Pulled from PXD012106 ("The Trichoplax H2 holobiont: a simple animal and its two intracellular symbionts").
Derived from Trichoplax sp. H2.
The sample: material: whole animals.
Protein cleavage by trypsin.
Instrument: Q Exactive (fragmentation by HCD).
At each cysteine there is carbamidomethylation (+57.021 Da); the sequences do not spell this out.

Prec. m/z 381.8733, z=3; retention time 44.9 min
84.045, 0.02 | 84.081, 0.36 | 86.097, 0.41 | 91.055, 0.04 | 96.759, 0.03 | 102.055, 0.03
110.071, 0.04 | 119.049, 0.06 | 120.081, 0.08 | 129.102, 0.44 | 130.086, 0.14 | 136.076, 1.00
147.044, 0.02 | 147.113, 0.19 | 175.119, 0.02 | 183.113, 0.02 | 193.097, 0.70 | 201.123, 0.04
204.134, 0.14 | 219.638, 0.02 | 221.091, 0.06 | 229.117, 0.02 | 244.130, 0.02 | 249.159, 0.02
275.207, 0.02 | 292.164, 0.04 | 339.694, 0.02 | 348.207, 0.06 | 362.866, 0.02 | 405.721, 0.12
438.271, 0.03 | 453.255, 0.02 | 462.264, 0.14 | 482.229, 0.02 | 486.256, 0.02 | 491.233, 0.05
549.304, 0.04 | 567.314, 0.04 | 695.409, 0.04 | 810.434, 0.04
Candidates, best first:
#1 GYLDKEYKK (firm)
Calculated mass: 1142.5972 Da
Explained intensity: 89%
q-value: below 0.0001
Measured neutral mass: 1142.598 Da
Residues the ladder does not order: none
Identified fragments: {"136.08": "imm(Y)", "193.10": "a2", "129.10": "y1-18", "86.10": "imm(L/I)", "84.08": "imm(K-17)", "147.11": "y1", "462.26": "y7^2", "130.09": "y1-17", "405.72": "y6^2", "221.09": "b2", "348.21": "y5^2", "695.41": "y5", "567.31": "y4", "810.43": "y6", "201.12": "int LD-28", "549.30": "y4-18", "292.16": "int YK", "438.27": "y3", "102.06": "imm(E)", "453.26": "y7-18^2", "486.26": "int LDKE", "229.12": "int LD", "275.21": "y2", "362.87": "y8^3", "339.69": "y5-17^2", "244.13": "int DK", "219.64": "y3^2", "84.05": "imm(E-18)"}